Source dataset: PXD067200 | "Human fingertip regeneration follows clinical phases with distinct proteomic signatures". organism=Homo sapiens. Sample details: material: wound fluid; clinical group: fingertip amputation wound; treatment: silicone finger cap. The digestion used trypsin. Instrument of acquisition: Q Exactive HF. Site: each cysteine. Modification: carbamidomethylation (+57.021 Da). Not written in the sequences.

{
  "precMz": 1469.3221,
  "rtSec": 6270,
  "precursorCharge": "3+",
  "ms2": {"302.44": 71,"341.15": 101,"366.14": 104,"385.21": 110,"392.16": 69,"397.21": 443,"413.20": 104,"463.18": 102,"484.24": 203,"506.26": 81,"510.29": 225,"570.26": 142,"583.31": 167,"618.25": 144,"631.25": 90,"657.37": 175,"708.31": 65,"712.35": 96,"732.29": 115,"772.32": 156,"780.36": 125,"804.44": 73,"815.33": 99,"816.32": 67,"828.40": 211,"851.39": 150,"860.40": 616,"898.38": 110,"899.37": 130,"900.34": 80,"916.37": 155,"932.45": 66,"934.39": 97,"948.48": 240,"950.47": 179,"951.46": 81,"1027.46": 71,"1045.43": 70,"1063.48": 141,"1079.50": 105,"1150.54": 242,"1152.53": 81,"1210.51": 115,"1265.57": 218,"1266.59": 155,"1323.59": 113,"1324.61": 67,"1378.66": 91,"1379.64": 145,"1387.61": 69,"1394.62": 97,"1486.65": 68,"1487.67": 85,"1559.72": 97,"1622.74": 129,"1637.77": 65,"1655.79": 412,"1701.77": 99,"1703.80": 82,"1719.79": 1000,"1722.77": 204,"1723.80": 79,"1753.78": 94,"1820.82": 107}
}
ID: GFYPSDIAVEWESSGQPENNYNTTPPM[+15.9949]LDSDGSFFLYSK (90%)
Modifications: oxidation on M27; Formula: C198H277N45O68S; Precursor error: +2.8 ppm; Backbone bonds with an ion: 17 of 38; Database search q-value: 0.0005
Assignments: {"y3": 397.21, "y4": 510.29, "y5": 657.37, "y6": 804.44, "y8": 948.48, "y10": 1150.54, "y12": 1378.66, "y14": 1622.74, "y15": 1719.79, "y15^2+": 860.40, "y16": 1820.82, "b7": 780.36, "b8": 851.39, "b9": 950.47, "b10": 1079.50, "b11": 1265.57, "b12": 1394.62, "b16": 1753.78, "y15-CH4SO": 1655.79, "y15-H2O": 1701.77, "y15-CH4SO^2+": 828.40, "b9-H2O": 932.45, "internal-PEN": 341.15, "internal-NNY": 392.16, "internal-PSDI": 413.20, "internal-YPSD": 463.18, "internal-PSDIA": 484.24, "internal-PPM[+15.9949]LD": 570.26, "internal-PSDIAV": 583.31, "internal-PENNY": 618.25, "internal-PENNYN": 732.29}